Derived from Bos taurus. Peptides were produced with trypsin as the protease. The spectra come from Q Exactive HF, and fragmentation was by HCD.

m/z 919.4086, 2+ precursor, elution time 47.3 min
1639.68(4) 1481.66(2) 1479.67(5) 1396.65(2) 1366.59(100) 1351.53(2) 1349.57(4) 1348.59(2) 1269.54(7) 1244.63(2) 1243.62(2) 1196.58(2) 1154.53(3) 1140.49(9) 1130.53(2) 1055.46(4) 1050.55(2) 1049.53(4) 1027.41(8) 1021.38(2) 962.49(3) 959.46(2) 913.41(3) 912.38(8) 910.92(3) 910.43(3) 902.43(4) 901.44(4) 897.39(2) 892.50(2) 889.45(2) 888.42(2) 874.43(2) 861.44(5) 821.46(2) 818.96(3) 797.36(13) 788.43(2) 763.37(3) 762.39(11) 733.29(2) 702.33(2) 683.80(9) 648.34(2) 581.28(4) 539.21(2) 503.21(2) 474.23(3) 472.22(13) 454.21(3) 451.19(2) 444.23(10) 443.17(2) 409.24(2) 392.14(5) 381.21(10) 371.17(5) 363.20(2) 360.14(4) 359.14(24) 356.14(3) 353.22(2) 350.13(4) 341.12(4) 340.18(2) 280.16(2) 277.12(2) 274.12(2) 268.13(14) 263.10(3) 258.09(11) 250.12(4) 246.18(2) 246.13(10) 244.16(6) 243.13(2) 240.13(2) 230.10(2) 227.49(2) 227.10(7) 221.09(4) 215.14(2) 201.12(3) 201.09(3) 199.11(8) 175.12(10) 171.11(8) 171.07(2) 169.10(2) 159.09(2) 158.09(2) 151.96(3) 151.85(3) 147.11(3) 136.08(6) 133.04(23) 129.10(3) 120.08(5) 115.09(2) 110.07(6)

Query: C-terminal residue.
Arginine (R)

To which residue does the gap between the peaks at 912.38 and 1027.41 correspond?
A residue mass of 115.03, that of aspartate (D), matches the observed gap of 115.03.

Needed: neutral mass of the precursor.
A neutral mass of 1836.803 Da follows from (m/z − 1.00728) × 2.

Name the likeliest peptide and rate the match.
{"TPC[Carbamidomethyl]IPEIDDSEFC[Carbamidomethyl]VR": 0.99}

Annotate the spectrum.
| m/z | ion |
|---|---|
| 1366.59 | y11 |
| 359.14 | b3 |
| 133.04 | C(cam) immonium |
| 472.22 | b4 |
| 797.36 | y6 |
| 258.09 | PC[Carbamidomethyl] internal |
| 175.12 | y1 |
| 444.23 | a4 |
| 246.13 | C[Carbamidomethyl]I-CO internal |
| 1140.49 | y9 |
| 683.80 | y11++ |
| 171.11 | a2 |
| 199.11 | b2 |
| 1027.41 | y8 |
| 912.38 | y7 |
| 1269.54 | y10 |
| 227.10 | PE internal |
| 371.17 | PC[Carbamidomethyl]I internal |
| 120.08 | F immonium |
| 1479.67 | y12 |
| 1349.57 | y11-NH3 |
| 581.28 | y4 |
| 1639.68 | y13 |
| 341.12 | b3-H2O |
| 454.21 | b4-H2O |
| 215.14 | EI-CO internal |
| 1348.59 | y11-H2O |
| 230.10 | PC[Carbamidomethyl]-CO internal |
| 340.18 | IPE internal |
| 277.12 | EF internal |
| 274.12 | C[Carbamidomethyl]I internal |
| 158.09 | y1-NH3 |
| 243.13 | EI internal |

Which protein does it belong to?
Proteasome assembly chaperone 2 (PSMG2, Q2NL24), residues 166 to 180.